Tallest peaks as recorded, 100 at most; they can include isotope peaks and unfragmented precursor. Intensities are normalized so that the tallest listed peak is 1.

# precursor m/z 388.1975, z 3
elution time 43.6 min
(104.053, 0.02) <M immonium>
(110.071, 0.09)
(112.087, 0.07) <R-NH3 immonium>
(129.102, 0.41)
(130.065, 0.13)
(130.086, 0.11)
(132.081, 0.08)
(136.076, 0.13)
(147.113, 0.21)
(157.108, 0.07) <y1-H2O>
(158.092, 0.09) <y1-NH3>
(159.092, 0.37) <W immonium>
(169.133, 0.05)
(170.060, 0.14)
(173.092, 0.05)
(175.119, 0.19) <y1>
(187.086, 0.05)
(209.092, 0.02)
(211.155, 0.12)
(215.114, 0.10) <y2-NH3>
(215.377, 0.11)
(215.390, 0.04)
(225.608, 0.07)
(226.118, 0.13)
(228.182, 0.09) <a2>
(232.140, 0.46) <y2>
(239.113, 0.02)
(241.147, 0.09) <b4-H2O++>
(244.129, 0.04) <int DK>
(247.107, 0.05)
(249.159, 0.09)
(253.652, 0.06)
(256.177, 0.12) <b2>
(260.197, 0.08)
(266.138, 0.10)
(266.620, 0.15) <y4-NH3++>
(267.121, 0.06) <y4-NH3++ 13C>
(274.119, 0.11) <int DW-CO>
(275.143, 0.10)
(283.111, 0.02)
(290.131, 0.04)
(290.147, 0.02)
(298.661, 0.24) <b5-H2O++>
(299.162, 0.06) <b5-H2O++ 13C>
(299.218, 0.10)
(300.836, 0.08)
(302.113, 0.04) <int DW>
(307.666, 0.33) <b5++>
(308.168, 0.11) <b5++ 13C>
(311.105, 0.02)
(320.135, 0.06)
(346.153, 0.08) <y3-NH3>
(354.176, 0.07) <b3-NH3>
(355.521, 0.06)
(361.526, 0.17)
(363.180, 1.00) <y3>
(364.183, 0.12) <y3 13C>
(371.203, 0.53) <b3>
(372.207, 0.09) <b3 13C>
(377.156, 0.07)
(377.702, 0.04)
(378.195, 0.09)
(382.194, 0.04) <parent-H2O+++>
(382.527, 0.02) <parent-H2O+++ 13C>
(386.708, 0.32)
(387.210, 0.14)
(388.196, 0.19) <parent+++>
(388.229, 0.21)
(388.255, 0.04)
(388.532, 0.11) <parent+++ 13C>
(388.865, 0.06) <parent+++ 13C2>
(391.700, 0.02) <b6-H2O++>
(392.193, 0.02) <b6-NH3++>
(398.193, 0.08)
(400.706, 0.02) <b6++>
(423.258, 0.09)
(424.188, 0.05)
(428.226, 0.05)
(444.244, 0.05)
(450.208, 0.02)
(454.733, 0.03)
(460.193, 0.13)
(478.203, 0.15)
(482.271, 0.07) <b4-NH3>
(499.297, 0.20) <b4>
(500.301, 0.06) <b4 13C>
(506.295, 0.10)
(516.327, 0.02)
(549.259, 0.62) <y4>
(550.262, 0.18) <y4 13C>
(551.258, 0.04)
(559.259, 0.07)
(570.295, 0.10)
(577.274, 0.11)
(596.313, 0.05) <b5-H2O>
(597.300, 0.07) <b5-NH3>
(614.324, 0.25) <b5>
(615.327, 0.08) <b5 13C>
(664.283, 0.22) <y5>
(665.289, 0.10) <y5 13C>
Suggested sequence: RVDKDWMGR
How sure: confident, 99%
Mods: none
Formula: C49H79N17O14S
Theoretical neutral mass: 1161.5713 Da
Precursor mass error: -0.6 ppm
Matched intensity: 58%
Bonds covered: 7 of 8
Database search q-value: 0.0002
Measured neutral mass: 1161.571 Da
Order not shown by the fragments: R1-V2

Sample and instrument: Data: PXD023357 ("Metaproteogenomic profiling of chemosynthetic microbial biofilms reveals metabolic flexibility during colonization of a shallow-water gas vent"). Proteins extracted in Laemmli buffer with DTT, sonication, 95 °C, then urea; SDS-PAGE in-gel tryptic digest; label-free nanoLC-MS/MS on C18 with Q Exactive HF, data-dependent top-20 HCD; X!Tandem search against metagenomes. Recorded for this sample: organism: microbial mat metagenome (Epsilon- and Gammaproteobacteria); material: filamentous microbial biofilm; setting: shallow-water marine gas vent, about 3 m depth; extract: total protein, Laemmli buffer and urea, in-gel trypsin digest; method: label-free nanoLC-MS/MS, C18, Q Exactive HF, data-dependent acquisition. enzyme=trypsin.